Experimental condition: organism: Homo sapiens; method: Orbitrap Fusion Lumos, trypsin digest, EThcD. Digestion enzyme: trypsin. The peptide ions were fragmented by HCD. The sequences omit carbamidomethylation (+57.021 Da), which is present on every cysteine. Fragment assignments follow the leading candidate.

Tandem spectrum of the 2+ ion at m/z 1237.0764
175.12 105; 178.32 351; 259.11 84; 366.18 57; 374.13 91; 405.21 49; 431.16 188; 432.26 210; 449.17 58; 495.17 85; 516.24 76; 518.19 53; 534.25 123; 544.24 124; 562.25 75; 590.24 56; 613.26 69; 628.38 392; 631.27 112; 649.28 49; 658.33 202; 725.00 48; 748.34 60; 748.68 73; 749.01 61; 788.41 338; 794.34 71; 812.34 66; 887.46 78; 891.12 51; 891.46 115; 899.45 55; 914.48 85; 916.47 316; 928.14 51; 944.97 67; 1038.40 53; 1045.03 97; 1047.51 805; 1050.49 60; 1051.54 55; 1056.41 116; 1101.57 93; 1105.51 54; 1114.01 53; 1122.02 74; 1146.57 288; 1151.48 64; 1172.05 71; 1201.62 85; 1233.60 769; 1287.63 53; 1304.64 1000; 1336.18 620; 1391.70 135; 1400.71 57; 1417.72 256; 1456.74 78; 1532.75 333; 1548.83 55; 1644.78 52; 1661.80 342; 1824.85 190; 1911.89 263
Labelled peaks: y12 = 1304.64; y9 = 1047.51; y11 = 1233.60; y6 = 628.38; y15 = 1661.80; y7 = 788.41; y14 = 1532.75; y8 = 916.47; y10 = 1146.57; y17 = 1911.89; y13 = 1417.72; y4 = 432.26; y16 = 1824.85; b4-H2O = 431.16; b5-H2O = 544.24; a5 = 534.25; b9 = 1056.41; b6-H2O = 631.27; y1 = 175.12; b3-H2O = 374.13; internal SYED = 495.17; b2-H2O = 259.11; b5 = 562.25; b7-H2O = 794.34; b7 = 812.34; b10-H2O = 1151.48; b4 = 449.17; y13-NH3 = 1400.71; b9-H2O = 1038.40; b6 = 649.28
Best hit: EFDGLSYEDIASVMQCPVGTVR
Match confidence: near certain
Modified residues: only the fixed ones; Monoisotopic mass: 2472.1301 Da; Error: +3.3 ppm; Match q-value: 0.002; Neutral mass: 2472.138 Da; Stretches of unproven order: E1-G4, P17-V18, G19-V21